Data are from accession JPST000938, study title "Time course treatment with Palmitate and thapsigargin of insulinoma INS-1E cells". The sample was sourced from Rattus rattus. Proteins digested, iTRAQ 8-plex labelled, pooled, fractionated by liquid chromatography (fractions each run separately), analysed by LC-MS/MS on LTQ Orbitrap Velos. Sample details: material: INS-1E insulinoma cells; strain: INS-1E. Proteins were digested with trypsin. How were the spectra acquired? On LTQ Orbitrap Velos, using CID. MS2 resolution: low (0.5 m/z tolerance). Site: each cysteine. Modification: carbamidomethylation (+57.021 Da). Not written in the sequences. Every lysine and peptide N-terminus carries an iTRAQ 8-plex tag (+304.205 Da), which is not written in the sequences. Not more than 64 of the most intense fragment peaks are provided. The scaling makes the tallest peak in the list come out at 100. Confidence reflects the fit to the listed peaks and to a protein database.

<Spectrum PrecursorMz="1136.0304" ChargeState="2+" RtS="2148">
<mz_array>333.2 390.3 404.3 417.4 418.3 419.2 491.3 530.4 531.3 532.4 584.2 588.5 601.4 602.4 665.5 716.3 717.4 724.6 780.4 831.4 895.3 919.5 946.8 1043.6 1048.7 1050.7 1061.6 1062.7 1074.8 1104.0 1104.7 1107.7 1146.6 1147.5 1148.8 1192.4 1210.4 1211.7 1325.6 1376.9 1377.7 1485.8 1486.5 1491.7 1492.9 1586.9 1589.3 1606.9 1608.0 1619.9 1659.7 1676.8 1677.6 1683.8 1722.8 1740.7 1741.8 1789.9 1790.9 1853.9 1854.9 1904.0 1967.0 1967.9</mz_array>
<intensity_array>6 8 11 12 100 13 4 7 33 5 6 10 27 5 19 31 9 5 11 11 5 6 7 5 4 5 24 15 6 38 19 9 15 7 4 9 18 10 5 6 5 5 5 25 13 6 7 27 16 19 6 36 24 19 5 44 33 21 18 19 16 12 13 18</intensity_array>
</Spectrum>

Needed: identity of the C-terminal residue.
It is arginine (R).

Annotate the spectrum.
333.2 y3 +SAR, 404.3 y4 +A, 665.5 y6 +M[Oxidation]N, 780.4 y7 +D, 895.3 y8 +D, 1210.4 y11 +SVE, 1325.6 y12 +D, 1485.8 y13 +C, 1586.9 y14 +T, 1683.8 y15 +P, 1740.7 y16 +G, 1853.9 y17 +I, 418.3 b1 +L, 531.3 b2 +I, 588.5 b3 +G, 1061.6 b7, 1376.9 b10 +SVE, 1491.7 b11 +D, 1606.9 b12 +D, 1192.4 y11-H2O, 1722.8 y16-H2O, 1043.6 b7-H2O, 390.3 a1, 419.2 b1 M+1, 532.4 b2 M+1, 1062.7 b7 M+1, 1377.7 b10 M+1, 1492.9 b11 M+1, 1608.0 b12 M+1, 1741.8 y16 M+1, 1854.9 y17 M+1

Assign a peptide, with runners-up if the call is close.
1. LIGPTCDSVEDDM[Oxidation]NASAR, probability 0.99